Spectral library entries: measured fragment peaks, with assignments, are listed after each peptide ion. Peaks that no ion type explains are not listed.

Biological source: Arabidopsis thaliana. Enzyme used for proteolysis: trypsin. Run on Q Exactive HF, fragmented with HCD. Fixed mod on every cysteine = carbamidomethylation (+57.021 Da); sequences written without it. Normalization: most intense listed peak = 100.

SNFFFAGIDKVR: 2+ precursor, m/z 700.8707
143.118 7 int(GI-28)
171.113 5 int(GI)
174.087 5 a2
175.119 23 y1
185.056 7 b2-17
202.082 87 b2
262.119 6 int(NF)
267.150 18 int(FF-28)
276.134 6 int(FAG)
295.145 12 int(FF)
321.156 5 a3
349.151 49 b3
402.283 20 y3
453.265 9 y8^2+
468.225 5 a4
479.190 4 b4-17
496.220 8 b4
517.311 10 y4
526.800 8 y9^2+
600.336 8 y10^2+
630.397 7 y5
687.417 51 y6
692.364 5 parent-17^2+
758.453 78 y7
905.523 100 y8
1052.590 54 y9
1199.660 17 y10
Est. probability: 99%

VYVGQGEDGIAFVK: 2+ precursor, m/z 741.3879
147.113 11 y1
157.098 4 int(VG)
186.088 7 int(GQ)
219.113 2 int(AF)
228.171 2 y2-18
235.144 100 a2
246.181 9 y2
263.139 81 b2
285.156 8 int(VGQ)
320.161 3 int(YVG)
362.208 5 b3
393.250 11 y3
419.230 2 b4
464.287 21 y4
523.269 5 y10-18^2+
547.294 2 b5
552.277 3 y11-17^2+
577.372 2 y5
601.811 2 y12-17^2+
634.393 20 y6
749.420 12 y7
878.465 6 y8
917.465 2 y9-18
935.484 41 y9
1045.535 3 y10-18
1046.518 8 y10-17
1063.542 6 y10
1102.556 2 y11-18
1103.543 6 y11-17
1120.564 59 y11
1202.608 3 y12-17
1219.632 25 y12
Est. probability: 99%

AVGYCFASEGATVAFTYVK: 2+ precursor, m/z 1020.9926
143.118 37 a2
147.113 30 y1
171.113 38 b2
228.135 71 b3
379.145 27 int(CFA)
381.123 32 int(GYC)
510.294 39 y4
657.360 39 y5
728.401 58 y6
928.521 28 y8
1056.576 76 y10
1185.615 43 y11
1272.645 100 y12
1343.683 81 y13
1490.751 62 y14
1650.777 34 y15
Est. probability: 99%

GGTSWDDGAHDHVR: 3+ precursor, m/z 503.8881
141.065 10 int(GT-18)
158.092 9 y1-17
159.076 12 int(GT)
159.091 43 imm(W)
161.092 11 int(TS-28)
171.076 24 int(TS-18)
175.119 60 y1
189.086 9 int(TS)
198.087 18 b3-18
216.099 14 b3
246.124 31 int(SW-28)
253.093 8 int(HD)
274.119 12 int(SW)
274.187 12 y2
285.120 15 b4-18
288.083 8 int(DDG)
332.170 47 y5^2+
367.689 8 y6^2+
396.199 56 y7^2+
411.246 69 y3
445.198 10 y8-17^2+
453.713 43 y8^2+
502.220 12 y9-18^2+
511.225 100 y9^2+
526.273 54 y4
595.264 8 y10-18^2+
595.752 44 y10-17^2+
604.265 60 y10^2+
638.782 9 y11-18^2+
647.783 42 y11^2+
663.334 48 y5
734.368 10 y6
791.389 32 y7
906.422 31 y8
1021.444 46 y9
Est. probability: 99%